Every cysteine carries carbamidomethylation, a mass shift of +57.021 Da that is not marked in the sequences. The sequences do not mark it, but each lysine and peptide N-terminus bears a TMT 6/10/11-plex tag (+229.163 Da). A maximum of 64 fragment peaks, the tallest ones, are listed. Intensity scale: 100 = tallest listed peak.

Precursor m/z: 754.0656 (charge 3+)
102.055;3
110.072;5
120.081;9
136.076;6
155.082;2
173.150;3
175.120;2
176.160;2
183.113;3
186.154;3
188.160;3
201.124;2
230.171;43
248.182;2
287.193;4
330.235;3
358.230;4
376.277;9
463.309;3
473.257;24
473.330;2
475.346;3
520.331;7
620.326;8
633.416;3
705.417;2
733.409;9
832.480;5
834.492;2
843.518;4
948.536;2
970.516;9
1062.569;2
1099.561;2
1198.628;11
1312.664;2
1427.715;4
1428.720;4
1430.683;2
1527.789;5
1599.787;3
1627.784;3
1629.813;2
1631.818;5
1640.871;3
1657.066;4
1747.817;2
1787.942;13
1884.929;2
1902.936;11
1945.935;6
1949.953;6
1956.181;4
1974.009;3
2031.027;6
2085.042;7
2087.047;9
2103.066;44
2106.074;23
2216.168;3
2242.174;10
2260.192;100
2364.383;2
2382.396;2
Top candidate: GADFLVTEVENGGSLGSK + a sodium ion in place of a proton (+21.982 Da) (site open)
P(correct): 90%
Close rivals: none
Source protein: Pyruvate kinase PKM (PKM, P14618); Observed mass: 2259.175 Da
Explained peaks: {"102.06": "imm. E", "120.08": "imm. F", "230.17": "cleaved tag", "287.19": "b1+", "330.24": "a2+", "358.23": "b2+", "376.28": "y1+", "463.31": "y2+", "473.26": "b3+", "520.33": "y3+", "620.33": "b4+", "633.42": "y4+", "705.42": "a5+", "733.41": "b5+", "832.48": "b6+", "834.49": "y7+", "948.54": "y8+", "1062.57": "b8+", "1099.56": "y9+", "1198.63": "y10+", "1312.66": "b10+", "1428.72": "y12+", "1527.79": "y13+", "1599.79": "a14+", "1627.78": "b14+", "1640.87": "y14+", "1787.94": "y15+", "1884.93": "b17+", "1974.01": "y17+", "2260.19": "prec+"}

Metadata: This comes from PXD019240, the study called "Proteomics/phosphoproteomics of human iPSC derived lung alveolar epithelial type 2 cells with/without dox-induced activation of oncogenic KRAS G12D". Sample: Homo sapiens. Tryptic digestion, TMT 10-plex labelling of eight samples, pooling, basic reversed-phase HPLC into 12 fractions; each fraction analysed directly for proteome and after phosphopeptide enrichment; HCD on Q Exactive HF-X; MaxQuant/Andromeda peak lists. Recorded for this sample: strain: iPSC line with NKX2-1 GFP and SFTPC tdTomato reporters; material: iPSC-derived alveolar epithelial type 2 cells; genotype: doxycycline-inducible KRAS G12D in AAVS1; extract: whole proteome; tmt mix: doxycycline vs vehicle. Proteolysis: trypsin. Recorded on Q Exactive HF-X. These are deconvoluted peaks, so an ion of higher charge, the precursor included, can appear at its 1+ m/z.